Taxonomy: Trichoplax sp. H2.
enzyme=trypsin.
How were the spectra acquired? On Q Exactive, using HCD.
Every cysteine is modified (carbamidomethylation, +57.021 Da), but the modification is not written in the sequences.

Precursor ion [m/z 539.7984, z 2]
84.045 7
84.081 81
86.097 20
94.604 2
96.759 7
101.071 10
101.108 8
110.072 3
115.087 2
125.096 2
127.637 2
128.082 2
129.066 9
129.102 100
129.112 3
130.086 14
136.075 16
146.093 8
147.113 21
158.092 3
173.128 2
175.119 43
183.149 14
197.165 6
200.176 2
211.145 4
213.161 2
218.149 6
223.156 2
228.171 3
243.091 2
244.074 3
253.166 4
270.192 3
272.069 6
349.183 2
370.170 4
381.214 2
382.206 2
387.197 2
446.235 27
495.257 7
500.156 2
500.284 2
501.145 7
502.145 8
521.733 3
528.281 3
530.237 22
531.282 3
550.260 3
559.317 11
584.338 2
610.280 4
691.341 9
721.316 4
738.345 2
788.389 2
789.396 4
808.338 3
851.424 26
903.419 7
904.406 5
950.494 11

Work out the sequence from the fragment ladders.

The precursor sits at m/z 539.7984 with charge 2+, so the neutral mass is 1077.582 Da.

Starting from water plus a proton (19.018), the y series reads from the C-terminus:
y1 147.113: +128.095 = K
y2 218.149: +71.036 = A
y3 381.214: +163.065 = Y
y4 495.257: +114.043 = N
y5 610.280: +115.023 = D
y6 738.345: +128.065 = Q
y7 851.424: +113.079 = L/I
y8 950.494: +99.070 = V
Intact peptide (MH+) less the final y ion: 128.10 = K

Reading from the N-terminal end, the b series starts at a proton (1.007):
b2 228.171: +227.164 = possibly K + V (order not shown)
b ion 584.338: +356.167 = residues not identified by this step

Assigned peptide KVLQDNYAK, theoretical mass 1077.582 Da. These steps cannot tell L from I.

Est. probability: 99%
Peak annotations:
147.11  y1
218.15  y2
381.21  y3
495.26  y4
610.28  y5
738.35  y6
851.42  y7
950.49  y8
228.17  b2
584.34  b5
129.10  y1-H2O
130.09  y1-NH3
721.32  y6-NH3
211.15  b2-NH3
101.11  a1
200.18  a2
531.28  precursor-NH3++
84.05  imm Q-NH3
84.08  imm K-NH3
86.10  imm L/I
101.07  imm Q
136.08  imm Y
Likely also present: QCNDLPSSR, 2+, precursor 538.74. Ions: y1 175.12, y3 349.18, y4 446.24, y5 559.32, y7 788.39